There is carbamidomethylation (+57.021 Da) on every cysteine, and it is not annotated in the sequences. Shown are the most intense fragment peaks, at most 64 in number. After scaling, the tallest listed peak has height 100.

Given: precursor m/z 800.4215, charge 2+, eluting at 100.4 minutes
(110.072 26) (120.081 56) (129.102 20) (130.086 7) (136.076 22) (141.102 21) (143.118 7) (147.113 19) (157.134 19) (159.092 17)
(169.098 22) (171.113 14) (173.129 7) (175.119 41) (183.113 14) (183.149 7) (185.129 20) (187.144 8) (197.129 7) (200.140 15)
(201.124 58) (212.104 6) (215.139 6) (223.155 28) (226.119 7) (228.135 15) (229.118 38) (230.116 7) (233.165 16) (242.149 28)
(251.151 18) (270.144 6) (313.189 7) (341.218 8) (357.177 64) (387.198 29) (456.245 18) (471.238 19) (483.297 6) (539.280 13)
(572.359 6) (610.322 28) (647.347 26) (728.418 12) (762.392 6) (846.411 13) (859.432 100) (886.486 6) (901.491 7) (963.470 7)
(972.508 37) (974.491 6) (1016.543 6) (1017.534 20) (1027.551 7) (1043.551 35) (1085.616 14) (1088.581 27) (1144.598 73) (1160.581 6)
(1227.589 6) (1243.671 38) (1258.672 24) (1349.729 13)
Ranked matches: {"DIQVTALPDFLPDR": "very high, 99%"}
Formula: C72H114N18O23
Error: -1.2 ppm
Share of listed intensity explained: 59%
Cleavages seen: 9 of 13
Explained peaks: 120.08 = immonium F | 157.13 = internal-AL-CO | 175.12 = y1 | 185.13 = internal-AL | 200.14 = internal-QV-CO | 201.12 = a2 | 228.14 = internal-QV | 229.12 = b2 | 242.15 = internal-IQ | 341.22 = internal-IQV | 357.18 = b3 | 387.20 = y3 | 456.25 = b4 | 539.28 = b5-H2O | 610.32 = b6-H2O | 647.35 = y5 | 859.43 = y7 | 972.51 = y8 | 1043.55 = y9 | 1144.60 = y10 | 1243.67 = y11

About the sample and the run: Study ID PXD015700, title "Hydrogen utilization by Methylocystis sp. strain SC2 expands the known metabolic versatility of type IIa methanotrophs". Species sampled: Methylocystis hydrogenophila. Sample details: strain: SC2; material: cells. The digest was prepared with trypsin. MS/MS acquired on Q Exactive.